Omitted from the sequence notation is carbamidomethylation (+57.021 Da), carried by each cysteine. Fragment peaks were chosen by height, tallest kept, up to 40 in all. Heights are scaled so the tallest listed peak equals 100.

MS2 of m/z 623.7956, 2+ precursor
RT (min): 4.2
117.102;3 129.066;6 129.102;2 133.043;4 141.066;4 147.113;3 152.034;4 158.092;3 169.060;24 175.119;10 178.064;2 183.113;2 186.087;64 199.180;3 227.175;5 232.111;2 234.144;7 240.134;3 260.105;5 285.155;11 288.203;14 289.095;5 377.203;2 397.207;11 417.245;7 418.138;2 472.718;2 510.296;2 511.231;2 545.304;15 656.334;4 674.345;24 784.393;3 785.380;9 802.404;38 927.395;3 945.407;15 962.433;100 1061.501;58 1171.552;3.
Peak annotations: 175.119 y1; 288.203 y2; 417.245 y3; 545.304 y4; 674.345 y5; 802.404 y6; 962.433 y7; 1061.501 y8; 186.087 b2; 285.155 b3; 656.334 y5-H2O; 784.393 y6-H2O; 785.380 y6-NH3; 945.407 y7-NH3; 472.718 y7-H2O++; 1171.552 y9-H2O; 169.060 b2-NH3; 158.092 a2; 232.111 internal VC-CO; 260.105 internal VC; 289.095 internal CQ; 418.138 internal CQE; 133.043 C(cam) immonium
Putative IDs: {"GQVCQEQELR": 0.99}
Molecular formula: C49H83N17O19S; Error: -0.4 ppm; Intensity explained: 87%; Bonds covered: 8 of 9; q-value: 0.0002; Measured neutral mass: 1245.577 Da

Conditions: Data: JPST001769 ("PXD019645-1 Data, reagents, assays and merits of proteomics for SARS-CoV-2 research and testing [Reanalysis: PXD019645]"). Digestion: trypsin. Mass spectrometer: Orbitrap Fusion Lumos.